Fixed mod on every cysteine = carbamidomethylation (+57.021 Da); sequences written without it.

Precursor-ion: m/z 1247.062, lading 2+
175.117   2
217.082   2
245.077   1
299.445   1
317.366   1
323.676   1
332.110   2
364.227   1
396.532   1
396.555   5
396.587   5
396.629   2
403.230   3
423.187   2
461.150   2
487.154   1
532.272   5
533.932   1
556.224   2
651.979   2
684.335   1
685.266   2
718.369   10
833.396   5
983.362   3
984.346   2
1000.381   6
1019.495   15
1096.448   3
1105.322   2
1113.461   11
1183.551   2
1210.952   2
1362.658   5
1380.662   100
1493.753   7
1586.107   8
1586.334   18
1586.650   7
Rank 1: [-17.0265]-QLSEDESNNLPTYSVDSVEVER
Chance of being right: 0.90
Elemental formula: C104H161N27O44
Calculated monoisotopic mass: 2492.1191 Da
Explained intensity: 74%
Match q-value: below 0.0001
Protein match: Complement component 1 Q subcomponent-binding protein, mitochondrial (A0A5K4FBN8)
Residues: 157-178
Organism: Schistosoma mansoni
Precursor neutral mass: 2492.109 Da
Matched peaks:
y1 +R: 175.117
y3 +VE: 403.230
y4 +E: 532.272
y6 +SV: 718.369
y7 +D: 833.396
y9 +SV: 1019.495
y12 +PTY: 1380.662
y13 +L: 1493.753
b5: 556.224
b6 +E: 685.266
b9 +SNN: 1000.381
b10 +L: 1113.461
y12-18: 1362.658
b4-18: 423.187
b9-17: 983.362
b10-17: 1096.448
int SE: 217.082
int ED: 245.077
int SED: 332.110
int SEDE: 461.150

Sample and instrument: The sample material stems from Schistosoma mansoni. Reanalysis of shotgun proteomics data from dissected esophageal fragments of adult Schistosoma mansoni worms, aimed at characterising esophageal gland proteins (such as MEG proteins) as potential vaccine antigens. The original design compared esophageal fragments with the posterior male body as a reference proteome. Experimental condition: material: esophageal fragment of adult worm; time: adult, 45 days after mouse infection. The protease used was trypsin. The mass spectrometer used for acquisition was Q Exactive HF.